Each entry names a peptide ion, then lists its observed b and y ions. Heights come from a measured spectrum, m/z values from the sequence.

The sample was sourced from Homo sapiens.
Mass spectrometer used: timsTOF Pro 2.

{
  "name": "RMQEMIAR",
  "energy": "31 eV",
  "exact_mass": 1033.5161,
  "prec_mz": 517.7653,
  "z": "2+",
  "mz": [246.156, 490.281, 545.250, 619.323, 676.291, 747.382, 789.375, 860.412, 878.422],
  "height": [3247, 6620, 9999, 4155, 7011, 7143, 1299, 1688, 5844],
  "ion": ["y(2)", "y(4)", "b(4)", "y(5)", "b(5)", "y(6)", "b(6)", "b(7)", "y(7)"]
}

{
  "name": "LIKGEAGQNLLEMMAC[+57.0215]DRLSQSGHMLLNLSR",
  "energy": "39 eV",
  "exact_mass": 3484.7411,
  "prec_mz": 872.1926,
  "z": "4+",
  "mz": [355.270, 399.229, 456.251, 489.278, 492.276, 512.793, 541.334, 564.303, 602.362, 633.856, 669.393, 671.848, 699.376, 715.446, 800.415, 846.487, 863.954, 911.495, 943.970, 983.545, 1024.579, 1045.009, 1110.529, 1137.663, 1175.050, 1180.082, 1231.592, 1252.109, 1266.705, 1473.214],
  "height": [1600, 8534, 1600, 3601, 6264, 4665, 3200, 5468, 1333, 7065, 1466, 2800, 3999, 1466, 9999, 1333, 5468, 1466, 1600, 3999, 1333, 3332, 5600, 5068, 1466, 1333, 1333, 6264, 2932, 5600],
  "ion": ["b(3)", "b(8)++", "b(9)++", "y(4)", "y(8)++", "b(10)++", "b(5)", "y(10)++", "y(5)", "b(12)++", "b(7)", "y(12)++", "b(13)++", "y(6)", "b(15)++", "y(7)", "y(15)++", "b(9)", "y(16)++", "y(8)", "b(10)", "y(18)++", "y(19)++", "b(11)", "y(20)++", "b(21)++", "y(21)++", "b(23)++", "b(12)", "y(26)++"]
}

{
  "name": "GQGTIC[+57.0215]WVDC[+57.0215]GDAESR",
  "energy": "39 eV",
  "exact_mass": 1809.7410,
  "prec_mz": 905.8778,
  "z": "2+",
  "mz": [344.156, 457.241, 462.231, 617.271, 634.279, 794.310, 803.350, 909.337, 1008.405, 1017.446, 1177.476, 1194.484, 1349.525, 1354.515, 1467.599],
  "height": [1111, 3635, 2929, 1111, 9999, 3737, 3332, 3435, 3435, 2424, 1010, 3132, 2121, 1010, 2221],
  "ion": ["b(4)", "b(5)", "y(4)", "b(6)", "y(6)", "y(7)", "b(7)", "y(8)", "y(9)", "b(9)", "b(10)", "y(10)", "b(12)", "y(11)", "y(12)"]
}

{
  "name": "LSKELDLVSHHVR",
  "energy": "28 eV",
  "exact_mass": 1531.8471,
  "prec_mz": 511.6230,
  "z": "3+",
  "mz": [318.172, 329.218, 367.706, 411.246, 424.248, 458.261, 481.762, 538.304, 548.305, 571.345, 602.825, 630.341, 635.337, 666.873, 686.372, 710.389, 734.406, 847.490, 962.517, 1075.601],
  "height": [8276, 2644, 5976, 3103, 1149, 4482, 7699, 5746, 7699, 1149, 1723, 1149, 9999, 3103, 5864, 3332, 5517, 5629, 2529, 4711],
  "ion": ["y(5)++", "b(3)", "y(6)++", "y(3)", "y(7)++", "b(4)", "y(8)++", "y(9)++", "y(4)", "b(5)", "y(10)++", "b(11)++", "y(5)", "y(11)++", "b(6)", "y(12)++", "y(6)", "y(7)", "y(8)", "y(9)"]
}

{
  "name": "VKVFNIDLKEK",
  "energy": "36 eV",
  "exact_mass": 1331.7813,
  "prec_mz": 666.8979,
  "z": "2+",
  "mz": [327.239, 404.250, 517.334, 632.361, 816.461, 859.488, 929.545, 1006.557, 1105.625],
  "height": [6923, 7114, 7499, 6347, 5000, 4614, 9999, 7885, 5385],
  "ion": ["b(3)", "y(3)", "y(4)", "y(5)", "b(7)", "y(7)", "b(8)", "y(8)", "y(9)"]
}

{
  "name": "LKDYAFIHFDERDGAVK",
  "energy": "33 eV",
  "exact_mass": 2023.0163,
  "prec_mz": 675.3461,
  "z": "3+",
  "mz": [242.186, 323.188, 357.213, 374.240, 489.267, 518.757, 520.277, 587.286, 643.828, 645.368, 717.362, 738.382, 752.881, 774.410, 825.899, 834.412, 889.437, 891.926, 955.973, 1036.506, 1173.565, 1286.649],
  "height": [6078, 6078, 3242, 1756, 2027, 3379, 4189, 5947, 6620, 2837, 5136, 2837, 3513, 9999, 1351, 5810, 5136, 8920, 7026, 1351, 1892, 3108],
  "ion": ["b(2)", "y(6)++", "b(3)", "y(4)", "y(5)", "y(9)++", "b(4)", "y(10)++", "y(11)++", "y(6)", "y(12)++", "b(6)", "y(13)++", "y(7)", "b(13)++", "y(14)++", "y(8)", "y(15)++", "y(16)++", "y(9)", "y(10)", "y(11)"]
}

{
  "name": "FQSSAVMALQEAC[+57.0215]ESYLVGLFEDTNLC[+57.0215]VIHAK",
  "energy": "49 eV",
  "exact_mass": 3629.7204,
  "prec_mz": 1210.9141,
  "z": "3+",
  "mz": [355.209, 363.166, 450.198, 468.293, 521.235, 620.304, 751.344, 822.381, 935.466, 1063.524, 1184.569, 1192.567, 1263.604, 1446.705, 1555.753, 1616.810],
  "height": [8298, 2074, 4529, 2264, 2264, 4905, 2074, 2074, 4341, 4905, 4149, 4341, 7733, 2074, 1886, 9999],
  "ion": ["y(3)", "b(3)", "b(4)", "y(4)", "b(5)", "b(6)", "b(7)", "b(8)", "b(9)", "b(10)", "y(20)++", "b(11)", "b(12)", "y(12)", "y(27)++", "y(14)"]
}